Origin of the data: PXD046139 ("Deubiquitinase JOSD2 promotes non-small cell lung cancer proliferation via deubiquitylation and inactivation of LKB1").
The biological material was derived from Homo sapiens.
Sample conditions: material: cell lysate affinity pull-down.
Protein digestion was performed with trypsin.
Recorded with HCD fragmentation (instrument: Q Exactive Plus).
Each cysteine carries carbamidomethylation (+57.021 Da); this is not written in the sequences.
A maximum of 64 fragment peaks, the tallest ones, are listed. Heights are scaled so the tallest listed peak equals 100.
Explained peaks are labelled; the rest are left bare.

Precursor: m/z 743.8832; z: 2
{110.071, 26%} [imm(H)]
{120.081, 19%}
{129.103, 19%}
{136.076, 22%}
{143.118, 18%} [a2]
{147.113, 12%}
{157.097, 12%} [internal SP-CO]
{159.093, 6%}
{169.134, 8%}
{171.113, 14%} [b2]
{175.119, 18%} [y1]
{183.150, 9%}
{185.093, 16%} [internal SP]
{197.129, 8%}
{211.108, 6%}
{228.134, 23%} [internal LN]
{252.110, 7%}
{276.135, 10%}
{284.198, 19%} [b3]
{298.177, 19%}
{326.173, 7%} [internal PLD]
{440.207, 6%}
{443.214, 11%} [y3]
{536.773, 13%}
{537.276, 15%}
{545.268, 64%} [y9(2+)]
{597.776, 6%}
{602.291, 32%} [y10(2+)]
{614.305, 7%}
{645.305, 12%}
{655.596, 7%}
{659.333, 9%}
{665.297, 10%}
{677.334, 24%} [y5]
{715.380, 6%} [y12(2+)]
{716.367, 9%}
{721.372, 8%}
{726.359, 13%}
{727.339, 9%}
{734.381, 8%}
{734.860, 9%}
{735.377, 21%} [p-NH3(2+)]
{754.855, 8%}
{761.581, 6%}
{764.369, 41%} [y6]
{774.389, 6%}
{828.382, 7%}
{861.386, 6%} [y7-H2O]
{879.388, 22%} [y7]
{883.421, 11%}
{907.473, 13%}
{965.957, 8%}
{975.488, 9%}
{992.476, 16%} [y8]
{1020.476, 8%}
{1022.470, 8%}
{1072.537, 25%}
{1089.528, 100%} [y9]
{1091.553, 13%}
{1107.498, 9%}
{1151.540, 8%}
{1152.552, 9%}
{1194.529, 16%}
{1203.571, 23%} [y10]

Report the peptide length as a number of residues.
It has 13 residues.

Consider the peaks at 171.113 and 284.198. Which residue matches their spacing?
Between the peaks lies a gap of 113.085, matching leucine or isoleucine (L/I), for which the residue mass is 113.084.

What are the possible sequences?
#1 GLLNPLDSPHHMR 0.99